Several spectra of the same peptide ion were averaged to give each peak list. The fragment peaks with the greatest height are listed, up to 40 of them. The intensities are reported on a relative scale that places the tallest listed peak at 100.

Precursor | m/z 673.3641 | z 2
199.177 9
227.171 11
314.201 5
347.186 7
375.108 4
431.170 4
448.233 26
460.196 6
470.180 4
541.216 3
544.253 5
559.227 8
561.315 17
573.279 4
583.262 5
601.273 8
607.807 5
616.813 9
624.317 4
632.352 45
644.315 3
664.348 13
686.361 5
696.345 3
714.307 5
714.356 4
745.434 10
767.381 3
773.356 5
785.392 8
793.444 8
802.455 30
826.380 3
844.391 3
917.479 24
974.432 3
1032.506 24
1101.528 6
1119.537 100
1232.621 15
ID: ILSDDGIAITAEK, probability 99%
Formula: C58H100N14O22 | Taxon: Zea mays
Annotation: y11 1119.537; y6 632.352; y8 802.455; y4 448.233; y10 1032.506; y9 917.479; y5 561.315; y12 1232.621; prec-H2O(2+) 664.348; b2 227.171; y7 745.434; a2 199.177; y12(2+) 616.813; b8 785.392; b6 601.273; y3 347.186; y11-H2O 1101.528; b6-H2O 583.262; b3 314.201; b5 544.253; y12-H2O(2+) 607.807; a7 686.361; a6 573.279; int. SDDG 375.108; int. LSDD 431.170; b7 714.356; b7-H2O 696.345; b8-H2O 767.381

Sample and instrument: Taxon: Zea mays. Fragmentation technique: CID.